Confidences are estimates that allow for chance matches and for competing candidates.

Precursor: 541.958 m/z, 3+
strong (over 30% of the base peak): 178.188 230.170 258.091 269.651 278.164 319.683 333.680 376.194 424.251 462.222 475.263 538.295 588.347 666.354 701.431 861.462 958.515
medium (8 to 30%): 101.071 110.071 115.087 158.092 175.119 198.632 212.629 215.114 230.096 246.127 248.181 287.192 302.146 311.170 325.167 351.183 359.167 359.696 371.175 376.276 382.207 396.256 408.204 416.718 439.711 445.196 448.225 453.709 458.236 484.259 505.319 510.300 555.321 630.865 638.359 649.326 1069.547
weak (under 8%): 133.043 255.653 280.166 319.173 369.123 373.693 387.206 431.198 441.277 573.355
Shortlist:
#1 [TMT6plex]-GHNQPC[Carbamidomethyl]LLVGSGR - near certain
Modified residues: a TMT 6/10/11-plex tag on the N-terminus and carbamidomethylation on C6
Formula: C65[13C]4H115N22[15N]O20S
Matched intensity: 75%
Bond coverage: 11 of 12
Source protein: Multifunctional protein CAD (CAD, P27708)
Observed mass: 1622.852 Da
Fragment assignments:
175.12,y(1)
319.17,y(3)
376.19,y(4)
475.26,y(5)
588.35,y(6)
701.43,y(7)
861.46,y(8)
958.52,y(9)
287.19,b(1)
424.25,b(2)
212.63,b(2)++
538.30,b(3)
269.65,b(3)++
666.35,b(4)
333.68,b(4)++
382.21,b(5)++
462.22,b(6)++
158.09,y(1)-NH3
215.11,y(2)-NH3
302.15,y(3)-NH3
359.17,y(4)-NH3
458.24,y(5)-NH3
1069.55,y(10)-NH3
649.33,b(4)-NH3
325.17,b(4)-NH3++
373.69,b(5)-NH3++
453.71,b(6)-NH3++
396.26,a(2)
510.30,a(3)
638.36,a(4)
230.10,internal-PC[Carbamidomethyl]-CO
258.09,internal-PC[Carbamidomethyl]
371.18,internal-PC[Carbamidomethyl]L
387.21,internal-C[Carbamidomethyl]LL
484.26,internal-PC[Carbamidomethyl]LL
101.07,imm(Q)
110.07,imm(H)
133.04,imm(C(cam))
230.17,cleaved tag

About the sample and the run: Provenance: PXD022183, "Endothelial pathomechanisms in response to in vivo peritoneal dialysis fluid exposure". Organism(s): Homo sapiens. Cleavage enzyme: trypsin. For these measurements the instrument was Q Exactive and fragmentation was done by HCD.